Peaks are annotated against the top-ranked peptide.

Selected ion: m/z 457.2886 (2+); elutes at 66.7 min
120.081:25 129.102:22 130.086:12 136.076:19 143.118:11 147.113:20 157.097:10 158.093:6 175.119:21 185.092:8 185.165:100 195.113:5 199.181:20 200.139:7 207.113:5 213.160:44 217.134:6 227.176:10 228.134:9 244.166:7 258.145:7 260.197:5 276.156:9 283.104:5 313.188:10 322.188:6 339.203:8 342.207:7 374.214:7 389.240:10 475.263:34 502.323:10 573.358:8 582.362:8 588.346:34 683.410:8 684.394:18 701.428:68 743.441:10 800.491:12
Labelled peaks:
- y1+, 147.11
- y2+, 276.16
- y3+, 389.24
- y4+, 502.32
- y5+, 573.36
- y7+, 800.49
- b2+, 213.16
- y1-H2O+, 129.10
- y1-NH3+, 130.09
- y2-H2O+, 258.15
- y6-H2O+, 683.41
- y6-NH3+, 684.39
- y6-H2O++, 342.21
- a2+, 185.17
- internal-LL-CO, 199.18
- internal-VQ-CO, 200.14
- internal-LL, 227.18
- internal-VQ, 228.13
- internal-QAL, 313.19
Rank 1: LVQALLEK
Confidence: 99%
PTMs: none
Theoretical neutral mass: 912.5644 Da
Intensity explained: 53%
Species: Homo sapiens
Precursor neutral mass: 912.563 Da
Order not shown by the fragments: none

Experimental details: This one is from Homo sapiens. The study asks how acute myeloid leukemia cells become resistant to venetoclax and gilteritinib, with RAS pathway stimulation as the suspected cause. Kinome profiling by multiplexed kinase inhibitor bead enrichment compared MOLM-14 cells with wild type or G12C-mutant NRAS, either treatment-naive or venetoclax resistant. Proteins were subjected to digestion with trypsin. Fragmentation was carried out by HCD, with Q Exactive HF as the instrument.